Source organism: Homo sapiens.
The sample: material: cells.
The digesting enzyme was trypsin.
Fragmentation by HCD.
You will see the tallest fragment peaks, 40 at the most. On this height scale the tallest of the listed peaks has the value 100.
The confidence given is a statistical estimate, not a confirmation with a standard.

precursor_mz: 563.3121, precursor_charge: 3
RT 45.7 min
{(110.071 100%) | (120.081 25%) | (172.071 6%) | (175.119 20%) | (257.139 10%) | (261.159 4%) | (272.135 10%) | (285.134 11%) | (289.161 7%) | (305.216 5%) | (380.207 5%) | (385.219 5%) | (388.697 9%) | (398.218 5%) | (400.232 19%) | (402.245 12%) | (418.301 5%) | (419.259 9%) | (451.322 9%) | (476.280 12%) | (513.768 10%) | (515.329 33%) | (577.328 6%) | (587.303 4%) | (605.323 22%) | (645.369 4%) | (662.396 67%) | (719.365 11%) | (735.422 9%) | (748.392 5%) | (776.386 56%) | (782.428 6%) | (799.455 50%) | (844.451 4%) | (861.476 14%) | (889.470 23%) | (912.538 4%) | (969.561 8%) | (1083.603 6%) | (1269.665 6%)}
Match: [TMTpro]-NGENGIHFLLNR [99%]
Molecular formula: C68[13C]7H119N21[15N]2O21 | Precursor mass error: +1.1 ppm | Explained intensity: 93% | Cleavages seen: 11 of 11 | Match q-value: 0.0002 | Protein match: G-rich sequence factor 1 (GRSF1, Q12849) | Location: 177-188 | Stretches of unproven order: none
Ion assignments:
175.119: y1
289.161: y2
402.245: y3
515.329: y4
662.396: y5
799.455: y6
400.232: y6^2
912.538: y7
969.561: y8
1083.603: y9
1269.665: y11
419.259: b1
476.280: b2
605.323: b3
719.365: b4
776.386: b5
889.470: b6
513.768: b7^2
587.303: b8^2
272.135: y2-NH3
385.219: y3-NH3
645.369: y5-NH3
782.428: y6-NH3
748.392: b11-H2O^2
577.328: a3
861.476: a6
172.071: int(NG)
257.139: int(HF-CO)
261.159: int(FL)
285.134: int(HF)
398.218: int(IHF)
110.071: H immonium
120.081: F immonium
305.216: intact tag